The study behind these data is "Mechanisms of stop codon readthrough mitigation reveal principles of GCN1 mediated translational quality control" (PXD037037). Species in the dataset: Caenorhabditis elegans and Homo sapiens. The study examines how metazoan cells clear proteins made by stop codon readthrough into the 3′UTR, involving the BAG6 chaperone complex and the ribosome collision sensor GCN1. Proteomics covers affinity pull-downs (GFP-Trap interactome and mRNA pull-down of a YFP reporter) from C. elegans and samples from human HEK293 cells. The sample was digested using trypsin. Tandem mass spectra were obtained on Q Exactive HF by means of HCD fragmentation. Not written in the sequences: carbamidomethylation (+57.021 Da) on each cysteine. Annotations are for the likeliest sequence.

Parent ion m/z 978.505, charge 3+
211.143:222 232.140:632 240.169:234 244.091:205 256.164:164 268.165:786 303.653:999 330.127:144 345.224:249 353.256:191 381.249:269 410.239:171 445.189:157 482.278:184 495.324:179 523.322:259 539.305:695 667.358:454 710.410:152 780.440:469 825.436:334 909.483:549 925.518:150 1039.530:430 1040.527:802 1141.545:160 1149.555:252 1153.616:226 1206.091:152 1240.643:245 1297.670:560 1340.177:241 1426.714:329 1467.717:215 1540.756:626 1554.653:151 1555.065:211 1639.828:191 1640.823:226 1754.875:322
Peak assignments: {"1040.527": "y9", "268.165": "int. LPG", "539.305": "y5", "232.140": "y2", "1540.756": "y14", "1297.670": "y12", "909.483": "y8", "780.440": "y7", "667.358": "y6", "1426.714": "y13", "1754.875": "y16", "381.249": "int. LPGI", "523.322": "b6", "1149.555": "y21++", "345.224": "y3", "1240.643": "y11", "1640.823": "y15 M+1", "1153.616": "y10", "211.143": "int. LP", "244.091": "int. NE", "1639.828": "y15", "482.278": "y4", "495.324": "a6", "410.239": "b5", "256.164": "b3", "445.189": "int. SELD", "1206.091": "y22++", "330.127": "int. DVD"}
Likeliest peptide: AALPGILSELDVDVNEGSLMELQGHIGR - 0.99
Mods: none
Theoretical neutral mass: 2932.4964 Da
Explained intensity: 74%
Taxon: Homo sapiens
Precursor neutral mass: 2932.493 Da